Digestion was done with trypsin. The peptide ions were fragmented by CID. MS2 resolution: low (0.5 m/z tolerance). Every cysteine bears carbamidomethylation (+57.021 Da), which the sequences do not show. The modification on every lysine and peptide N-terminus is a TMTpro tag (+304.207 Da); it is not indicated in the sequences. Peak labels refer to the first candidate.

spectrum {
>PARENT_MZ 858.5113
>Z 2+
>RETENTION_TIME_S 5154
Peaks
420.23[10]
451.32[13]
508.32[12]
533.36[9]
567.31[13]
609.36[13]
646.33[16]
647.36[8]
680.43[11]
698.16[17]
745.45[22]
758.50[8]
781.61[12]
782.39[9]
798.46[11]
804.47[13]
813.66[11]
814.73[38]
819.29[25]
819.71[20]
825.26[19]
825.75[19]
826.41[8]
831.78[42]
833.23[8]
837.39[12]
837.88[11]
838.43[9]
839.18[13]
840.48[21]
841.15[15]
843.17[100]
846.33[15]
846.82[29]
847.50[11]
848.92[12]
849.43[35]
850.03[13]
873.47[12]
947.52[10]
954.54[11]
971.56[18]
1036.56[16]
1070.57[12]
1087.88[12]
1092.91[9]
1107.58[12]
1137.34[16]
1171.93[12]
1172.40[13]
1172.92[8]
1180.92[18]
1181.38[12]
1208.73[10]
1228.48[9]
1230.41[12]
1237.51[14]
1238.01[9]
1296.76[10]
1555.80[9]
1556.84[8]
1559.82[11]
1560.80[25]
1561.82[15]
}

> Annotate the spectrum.
451.32 y1, 508.32 y2, 609.36 y3, 680.43 y4, 971.56 y6, 1070.57 y7, 1296.76 y9, 420.23 b1, 533.36 b2, 646.33 b3, 745.45 b4, 873.47 b5, 1036.56 b6, 1107.58 b7, 1208.73 b8, 954.54 y6-NH3, 849.43 precursor-H2O++, 647.36 b3 isotope

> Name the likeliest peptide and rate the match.
DLLVQYATGK
Est. probability: 0.99

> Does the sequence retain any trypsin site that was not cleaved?
No, none.

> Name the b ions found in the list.
b1, b2, b3, b4, b5, b6, b7 and b8.